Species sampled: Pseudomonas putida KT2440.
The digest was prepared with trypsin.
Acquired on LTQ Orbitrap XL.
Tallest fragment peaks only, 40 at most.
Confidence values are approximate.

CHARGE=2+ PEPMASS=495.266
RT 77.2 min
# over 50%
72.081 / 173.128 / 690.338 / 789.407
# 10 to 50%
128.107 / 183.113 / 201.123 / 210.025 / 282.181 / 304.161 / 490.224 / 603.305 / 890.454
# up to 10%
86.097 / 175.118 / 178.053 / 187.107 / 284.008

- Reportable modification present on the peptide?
  No, there is none to report.

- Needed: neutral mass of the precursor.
  988.517 Da, where the mass equals 2 times (m/z − 1.00728).

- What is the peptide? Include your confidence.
  - VTVSLADER, 99%

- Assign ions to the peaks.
  72.08: immonium V
690.34: y6
173.13: a2
789.41: y7
304.16: y2
201.12: b2
183.11: b2-H2O
282.18: b3-H2O
603.31: y5
490.22: y4
890.45: y8
86.10: immonium L/I
175.12: y1
187.11: int VS

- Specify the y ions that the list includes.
  y1, y2, y4, y5, y6, y7 and y8.

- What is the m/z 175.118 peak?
  Ion: y1. m/z: 175.118. Corresponds to the last residue (R), charge 1+.